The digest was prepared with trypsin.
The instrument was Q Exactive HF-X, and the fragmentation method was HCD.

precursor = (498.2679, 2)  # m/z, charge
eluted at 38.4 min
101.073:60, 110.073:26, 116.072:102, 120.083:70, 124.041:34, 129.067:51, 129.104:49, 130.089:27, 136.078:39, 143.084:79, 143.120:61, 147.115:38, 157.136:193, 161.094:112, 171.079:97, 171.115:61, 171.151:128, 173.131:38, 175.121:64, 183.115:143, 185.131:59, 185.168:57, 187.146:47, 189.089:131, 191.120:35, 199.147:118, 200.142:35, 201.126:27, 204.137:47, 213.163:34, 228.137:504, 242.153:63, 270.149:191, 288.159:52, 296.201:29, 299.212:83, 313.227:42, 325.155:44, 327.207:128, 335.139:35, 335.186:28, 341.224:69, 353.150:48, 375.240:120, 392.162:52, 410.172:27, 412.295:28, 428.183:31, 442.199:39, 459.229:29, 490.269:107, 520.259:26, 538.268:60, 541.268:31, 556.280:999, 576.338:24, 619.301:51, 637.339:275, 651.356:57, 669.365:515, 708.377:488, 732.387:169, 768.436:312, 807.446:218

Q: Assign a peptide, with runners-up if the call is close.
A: STVAFDTVR
Probability: 99%

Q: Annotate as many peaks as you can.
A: 708.377 y6 | 637.339 y5 | 807.446 y7 | 270.149 b3-H2O | 189.089 b2 | 375.240 y3 | 161.094 a2 | 490.269 y4 | 171.079 b2-H2O | 120.083 immonium F | 175.121 y1 | 288.159 b3

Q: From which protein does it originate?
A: Cysteine--tRNA ligase (cysS, A0A2R7ZQV7, Carnobacterium divergens), residues 43 to 51; number of other genes with the same peptide: 1.

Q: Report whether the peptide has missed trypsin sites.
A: The peptide contains none.

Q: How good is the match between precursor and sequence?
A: Computed m/z 498.2615, giving +12.9 ppm error.